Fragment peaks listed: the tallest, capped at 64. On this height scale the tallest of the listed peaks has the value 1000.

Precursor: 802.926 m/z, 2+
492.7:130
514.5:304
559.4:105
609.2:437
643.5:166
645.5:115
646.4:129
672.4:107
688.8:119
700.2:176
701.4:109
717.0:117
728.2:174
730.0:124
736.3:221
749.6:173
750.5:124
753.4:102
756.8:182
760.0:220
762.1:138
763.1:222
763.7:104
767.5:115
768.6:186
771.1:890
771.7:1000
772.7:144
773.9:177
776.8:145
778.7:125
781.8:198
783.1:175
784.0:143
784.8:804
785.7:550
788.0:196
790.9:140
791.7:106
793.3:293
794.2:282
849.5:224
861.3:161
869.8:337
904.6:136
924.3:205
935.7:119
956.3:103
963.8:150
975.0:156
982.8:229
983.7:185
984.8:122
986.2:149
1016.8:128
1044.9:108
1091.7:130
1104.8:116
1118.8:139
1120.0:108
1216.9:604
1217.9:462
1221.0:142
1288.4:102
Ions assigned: y4 514.5, y5 643.5, y7 869.8, y8 982.8, y10 1216.9, y10(2+) 609.2, b6 736.3, b7 849.5, b9 1091.7, y10 M+1 1217.9
Top candidate: [Acetyl]-M[Oxidation]QAPHLLLEEPIR
Reliability: 0.99
PTMs: acetylation on the N-terminus and oxidation on M1
Explained intensity: 23%
Cleavages seen: 6 of 12
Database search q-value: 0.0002

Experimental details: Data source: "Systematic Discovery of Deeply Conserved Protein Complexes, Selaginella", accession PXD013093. The biological source of the sample is Selaginella moellendorffii. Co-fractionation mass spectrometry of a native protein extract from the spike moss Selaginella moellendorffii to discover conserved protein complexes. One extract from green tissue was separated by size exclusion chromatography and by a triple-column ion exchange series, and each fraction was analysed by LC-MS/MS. Sample details: run type: fraction series; material: green tissue; extract: native protein extract, size exclusion chromatography; fraction: SEC fraction 03. Proteins were proteolysed with trypsin. The spectra were recorded on Orbitrap Fusion Lumos. Fragments were measured at unit resolution, so match them within 0.5 m/z.